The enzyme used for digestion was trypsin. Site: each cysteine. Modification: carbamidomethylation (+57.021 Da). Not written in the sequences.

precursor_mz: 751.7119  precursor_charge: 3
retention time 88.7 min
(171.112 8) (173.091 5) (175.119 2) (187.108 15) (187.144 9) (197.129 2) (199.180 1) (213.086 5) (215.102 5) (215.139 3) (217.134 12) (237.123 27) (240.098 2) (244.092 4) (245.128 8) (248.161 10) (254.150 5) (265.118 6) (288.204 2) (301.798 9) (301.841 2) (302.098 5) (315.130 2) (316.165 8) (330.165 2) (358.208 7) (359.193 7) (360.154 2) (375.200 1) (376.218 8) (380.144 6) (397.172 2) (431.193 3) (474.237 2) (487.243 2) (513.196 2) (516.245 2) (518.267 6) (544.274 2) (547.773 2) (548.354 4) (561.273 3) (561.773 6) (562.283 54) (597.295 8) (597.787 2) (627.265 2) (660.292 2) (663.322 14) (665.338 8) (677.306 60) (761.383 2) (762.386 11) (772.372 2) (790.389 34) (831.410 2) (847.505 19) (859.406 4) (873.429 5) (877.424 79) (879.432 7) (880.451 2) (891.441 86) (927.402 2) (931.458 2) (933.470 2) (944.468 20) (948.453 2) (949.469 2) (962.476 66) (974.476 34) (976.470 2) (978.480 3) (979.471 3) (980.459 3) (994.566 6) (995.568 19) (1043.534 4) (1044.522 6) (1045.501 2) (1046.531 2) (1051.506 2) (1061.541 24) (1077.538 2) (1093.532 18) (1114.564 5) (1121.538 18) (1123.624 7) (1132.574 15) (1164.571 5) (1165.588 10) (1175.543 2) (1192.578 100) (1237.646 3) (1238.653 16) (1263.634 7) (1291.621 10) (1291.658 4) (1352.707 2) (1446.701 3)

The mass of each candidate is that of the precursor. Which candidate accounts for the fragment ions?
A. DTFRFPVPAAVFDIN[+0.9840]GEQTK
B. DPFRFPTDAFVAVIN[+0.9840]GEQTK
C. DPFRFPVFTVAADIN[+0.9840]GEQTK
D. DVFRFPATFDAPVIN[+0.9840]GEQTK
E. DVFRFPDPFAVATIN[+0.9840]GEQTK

Selected: E, DVFRFPDPFAVATIN[+0.9840]GEQTK. The b and y ions that match come to 5 for A, 10 for B, 9 for C, 9 for D and 19 for E.

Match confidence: 99%
Labelled peaks: 171.112 internal AV, 173.091 internal AT, 187.108 a2, 187.144 internal TI-CO, 197.129 internal TI-H2O, 213.086 internal PD, 215.102 b2, 215.139 internal TI, 217.134 internal FP-CO, 245.128 internal FP, 248.161 y2, 302.098 internal N[+0.9840]GE, 315.130 internal GEQ, 316.165 internal PFA, 330.165 internal TIN[+0.9840], 358.208 y3-H2O, 359.193 y3-NH3, 360.154 internal FPD, 376.218 y3, 431.193 internal DPFA, 487.243 y4-H2O, 518.267 b4, 544.274 y5-H2O, 561.273 b9(2+), 562.283 y5, 660.292 y6-NH3, 665.338 b5, 677.306 y6, 762.386 b6, 772.372 y7-H2O, 790.389 y7, 859.406 b7-H2O, 873.429 y8-H2O, 877.424 b7, 891.441 y8, 944.468 y9-H2O, 962.476 y9, 974.476 b8, 1043.534 y10-H2O, 1044.522 y10-NH3, 1045.501 b19-NH3(2+), 1061.541 y10, 1114.564 y11-H2O, 1121.538 b9, 1132.574 y11, 1175.543 b10-NH3, 1192.578 b10, 1291.658 b11, 1446.701 b13-NH3